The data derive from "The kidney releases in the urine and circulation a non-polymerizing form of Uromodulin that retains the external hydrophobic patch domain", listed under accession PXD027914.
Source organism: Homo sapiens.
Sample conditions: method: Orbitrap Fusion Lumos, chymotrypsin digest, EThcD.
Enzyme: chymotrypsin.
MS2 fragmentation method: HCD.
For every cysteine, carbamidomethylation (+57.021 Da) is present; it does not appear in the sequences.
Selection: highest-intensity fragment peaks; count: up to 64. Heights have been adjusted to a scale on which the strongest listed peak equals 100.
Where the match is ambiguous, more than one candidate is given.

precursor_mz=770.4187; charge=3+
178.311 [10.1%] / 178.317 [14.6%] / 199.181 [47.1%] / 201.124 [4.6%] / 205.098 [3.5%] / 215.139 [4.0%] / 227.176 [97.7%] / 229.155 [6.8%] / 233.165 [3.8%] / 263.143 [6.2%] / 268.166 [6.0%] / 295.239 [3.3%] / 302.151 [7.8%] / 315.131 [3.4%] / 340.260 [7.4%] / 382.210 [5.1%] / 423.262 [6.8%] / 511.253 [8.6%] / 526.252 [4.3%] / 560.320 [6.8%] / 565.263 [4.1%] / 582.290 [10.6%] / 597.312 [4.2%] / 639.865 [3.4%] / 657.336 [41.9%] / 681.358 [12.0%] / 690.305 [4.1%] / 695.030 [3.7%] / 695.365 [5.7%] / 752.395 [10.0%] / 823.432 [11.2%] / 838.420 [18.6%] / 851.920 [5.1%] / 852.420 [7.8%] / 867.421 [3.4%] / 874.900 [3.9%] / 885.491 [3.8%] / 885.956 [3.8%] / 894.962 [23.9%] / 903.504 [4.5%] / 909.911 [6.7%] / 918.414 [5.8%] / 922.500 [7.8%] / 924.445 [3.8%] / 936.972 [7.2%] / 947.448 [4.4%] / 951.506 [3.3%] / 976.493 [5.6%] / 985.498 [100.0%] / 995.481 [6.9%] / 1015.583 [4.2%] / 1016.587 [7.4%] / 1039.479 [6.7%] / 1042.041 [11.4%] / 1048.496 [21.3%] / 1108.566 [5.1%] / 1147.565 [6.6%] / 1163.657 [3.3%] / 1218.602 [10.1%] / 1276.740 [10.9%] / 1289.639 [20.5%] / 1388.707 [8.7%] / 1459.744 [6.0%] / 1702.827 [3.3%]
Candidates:
#1 ILIPGINEAVAAVTEEEHKLY, 99%
Molecular formula: C105H169N25O33
Matched intensity: 66%
Cleavages seen: 13 of 20
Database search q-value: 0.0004
Protein match: Cytosolic non-specific dipeptidase (CNDP2, Q96KP4)
Precursor neutral mass: 2308.234 Da
Termini: one end was not made by the enzyme
What each peak is:
mz,ion
423.26,y_3
560.32,y_4
947.45,y_7
1048.50,y_8
1147.57,y_9
1218.60,y_10
1289.64,y_11
1388.71,y_12
1459.74,y_13
1702.83,y_15
851.92,y_15^2+
936.97,y_17^2+
985.50,y_18^2+
657.34,y_18^3+
1042.04,y_19^2+
695.03,y_19^3+
227.18,b_2
340.26,b_3
976.49,y_18-H2O^2+
199.18,a_2
201.12,int(VT)
268.17,int(IPG)
315.13,int(NEA)
382.21,int(PGIN)
511.25,int(PGINE)
582.29,int(PGINEA)
695.37,y_19^3+ isotope
852.42,y_15^2+ isotope